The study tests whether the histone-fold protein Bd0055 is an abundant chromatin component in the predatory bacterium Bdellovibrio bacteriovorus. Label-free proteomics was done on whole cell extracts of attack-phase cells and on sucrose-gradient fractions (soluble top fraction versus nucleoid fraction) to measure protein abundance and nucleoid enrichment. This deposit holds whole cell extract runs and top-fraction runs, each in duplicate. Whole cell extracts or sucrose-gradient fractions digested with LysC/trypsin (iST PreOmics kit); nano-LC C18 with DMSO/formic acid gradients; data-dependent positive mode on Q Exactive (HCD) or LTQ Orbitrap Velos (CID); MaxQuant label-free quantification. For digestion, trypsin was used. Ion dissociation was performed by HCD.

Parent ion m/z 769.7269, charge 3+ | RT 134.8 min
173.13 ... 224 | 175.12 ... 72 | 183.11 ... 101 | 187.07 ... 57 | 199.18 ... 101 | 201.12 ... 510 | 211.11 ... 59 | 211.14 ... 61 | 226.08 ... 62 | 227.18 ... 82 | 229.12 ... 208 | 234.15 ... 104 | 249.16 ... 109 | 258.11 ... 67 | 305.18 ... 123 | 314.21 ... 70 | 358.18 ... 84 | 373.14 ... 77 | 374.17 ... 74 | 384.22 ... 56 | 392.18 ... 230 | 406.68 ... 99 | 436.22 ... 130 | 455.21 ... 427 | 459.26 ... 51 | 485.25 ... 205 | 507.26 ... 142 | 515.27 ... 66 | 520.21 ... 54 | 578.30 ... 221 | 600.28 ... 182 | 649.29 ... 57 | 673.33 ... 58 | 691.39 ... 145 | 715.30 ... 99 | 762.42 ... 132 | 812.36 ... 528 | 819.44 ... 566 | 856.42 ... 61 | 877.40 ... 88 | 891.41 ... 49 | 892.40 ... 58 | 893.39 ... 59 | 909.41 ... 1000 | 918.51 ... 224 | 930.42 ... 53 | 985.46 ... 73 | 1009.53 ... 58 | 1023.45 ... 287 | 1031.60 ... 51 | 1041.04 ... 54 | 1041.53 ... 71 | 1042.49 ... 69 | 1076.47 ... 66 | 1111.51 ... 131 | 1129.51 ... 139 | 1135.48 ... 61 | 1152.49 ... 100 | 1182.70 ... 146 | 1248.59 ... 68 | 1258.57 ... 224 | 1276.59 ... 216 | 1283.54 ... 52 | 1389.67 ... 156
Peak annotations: 819.44 -> y9+; 201.12 -> b2+; 1258.57 -> b11-H2O+; 918.51 -> y10+; 173.13 -> a2+; 578.30 -> y6+; 1276.59 -> b11+; 1389.67 -> b12+; 691.39 -> y7+; 507.26 -> y5+; 1129.51 -> b10+; 762.42 -> y8+; 1111.51 -> b10-H2O+; 436.22 -> y4+; 305.18 -> y3+; 234.15 -> y2+; 199.18 -> internal-LL-CO; 183.11 -> b2-H2O+; 227.18 -> internal-LL; 985.46 -> b8+; 314.21 -> b3+; 1042.49 -> b9+; 1248.59 -> a11+; 856.42 -> b7+; 187.07 -> internal-EG; 1031.60 -> y11+
Candidate: SLLFEEHEGSFLVGALAAMASK
How sure: near certain
Modified residues: none | Chemical formula: C104H163N25O32S | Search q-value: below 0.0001 | Neutral mass: 2306.159 Da
Looks chimeric with: EVYIDAADFMENPPDDYFR (3+), giving 175.12 -> y1+; 229.12 -> b2+; 392.18 -> b3+; 485.25 -> y3+; 600.28 -> y4+; 812.36 -> y6+; 877.40 -> b8+; 909.41 -> y7+; 1023.45 -> y8+; 1152.49 -> y9+; 1283.54 -> y10+